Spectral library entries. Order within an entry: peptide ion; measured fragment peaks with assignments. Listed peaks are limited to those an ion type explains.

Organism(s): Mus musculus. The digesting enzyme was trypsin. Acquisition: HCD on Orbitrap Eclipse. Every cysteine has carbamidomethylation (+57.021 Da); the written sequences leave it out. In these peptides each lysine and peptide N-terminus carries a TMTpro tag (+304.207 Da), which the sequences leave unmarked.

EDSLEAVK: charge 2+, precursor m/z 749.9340
305.215	24	whole tag
401.203	3	SLEA internal
406.262	9	a1
434.257	30	b1
451.320	100	y1
549.284	66	b2
550.388	42	y2
608.321	4	a3
618.305	3	b3-H2O
621.425	51	y3
636.316	35	b3
731.389	6	b4-H2O
732.457	6	y4-H2O
740.929	13	p-H2O^2
850.447	11	a5
860.428	3	b5-H2O
863.551	12	y5
878.442	93	b5
921.484	6	a6
931.468	3	b6-H2O
949.478	94	b6
950.583	36	y6
1020.552	9	a7
1030.537	3	b7-H2O
1048.547	67	b7
1065.608	19	y7
How sure: very strong, 99%